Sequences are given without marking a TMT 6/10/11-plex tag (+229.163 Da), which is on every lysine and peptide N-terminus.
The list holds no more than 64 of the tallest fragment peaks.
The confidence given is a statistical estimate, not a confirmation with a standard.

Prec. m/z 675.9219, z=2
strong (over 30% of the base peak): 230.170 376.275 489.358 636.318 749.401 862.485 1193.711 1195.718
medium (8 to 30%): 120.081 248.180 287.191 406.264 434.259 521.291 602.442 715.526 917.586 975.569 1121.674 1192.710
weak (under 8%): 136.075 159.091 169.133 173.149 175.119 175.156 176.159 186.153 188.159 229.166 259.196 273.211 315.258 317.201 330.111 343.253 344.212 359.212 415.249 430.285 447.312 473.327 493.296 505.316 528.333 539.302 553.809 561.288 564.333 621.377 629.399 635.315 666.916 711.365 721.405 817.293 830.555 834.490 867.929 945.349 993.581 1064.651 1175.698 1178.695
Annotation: 120.081 imm F, 230.170 intact tag, 259.196 a1, 287.191 b1, 376.275 y1, 406.264 a2, 434.259 b2, 489.358 y2, 493.296 a3, 521.291 b3, 602.442 y3, 636.318 b4, 666.916 precursor-H2O(2+), 715.526 y4, 721.405 a5, 749.401 b5, 830.555 y5, 834.490 a6, 862.485 b6, 917.586 y6, 975.569 b7, 1064.651 y7
Likeliest peptide: GFSDIIIK
Assignment confidence: 99%
Molecular formula: C58[13C]8H109N11[15N]2O16 | Error: -2.4 ppm | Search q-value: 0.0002 | Order taken from the database: none

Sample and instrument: The sample originates from Drosophila melanogaster. Conditions of this sample: run type: fraction series; strain: w1118; material: thorax (skeletal muscle), male; mixed conditions: age 1 week and 8 weeks; fraction: 2. Peptides were generated by digestion with trypsin. These are HCD spectra acquired on Orbitrap Fusion.